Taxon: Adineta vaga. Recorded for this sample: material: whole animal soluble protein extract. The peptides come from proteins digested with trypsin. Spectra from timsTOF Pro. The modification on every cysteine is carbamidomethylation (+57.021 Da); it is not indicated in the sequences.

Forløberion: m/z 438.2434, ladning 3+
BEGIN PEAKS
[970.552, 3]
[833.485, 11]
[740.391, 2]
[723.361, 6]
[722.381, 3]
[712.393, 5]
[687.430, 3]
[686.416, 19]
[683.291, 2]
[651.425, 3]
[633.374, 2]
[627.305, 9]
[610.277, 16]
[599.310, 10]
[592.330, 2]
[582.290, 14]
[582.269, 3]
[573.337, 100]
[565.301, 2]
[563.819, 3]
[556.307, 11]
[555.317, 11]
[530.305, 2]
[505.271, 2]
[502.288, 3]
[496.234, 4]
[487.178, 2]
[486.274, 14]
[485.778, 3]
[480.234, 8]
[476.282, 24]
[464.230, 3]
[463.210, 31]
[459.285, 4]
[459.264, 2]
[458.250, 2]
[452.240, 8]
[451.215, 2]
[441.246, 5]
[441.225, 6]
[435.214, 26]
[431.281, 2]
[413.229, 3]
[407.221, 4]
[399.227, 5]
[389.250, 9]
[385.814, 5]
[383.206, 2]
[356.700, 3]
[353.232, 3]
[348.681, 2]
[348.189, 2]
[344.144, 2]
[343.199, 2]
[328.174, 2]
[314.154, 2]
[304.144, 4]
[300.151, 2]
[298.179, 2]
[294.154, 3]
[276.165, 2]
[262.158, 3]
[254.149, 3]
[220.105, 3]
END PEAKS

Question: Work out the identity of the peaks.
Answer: y2 = 276.165; GVH internal = 294.154; b5^2+ = 314.154; y3 = 389.250; GVHF internal = 441.225; a4 = 452.240; y4-NH3 = 459.264; y4 = 476.282; b4 = 480.234; y8^2+ = 485.778; y5-H2O = 555.317; y5-NH3 = 556.307; y10^2+ = 563.819; y5 = 573.337; a5 = 599.310; b5 = 627.305; y6 = 686.416; a6 = 712.393; b6-H2O = 722.381; b6 = 740.391; y7 = 833.485; y8 = 970.552

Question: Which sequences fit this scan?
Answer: WGVHFLPSLTR, high, 99%

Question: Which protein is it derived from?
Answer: VWFA domain-containing protein (EDS130_LOCUS24032, A0A814UL83, Adineta ricciae), residues 721 to 731 (not unique: other genes encoding it, 9).

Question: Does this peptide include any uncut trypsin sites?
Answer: Missed cleavages: none.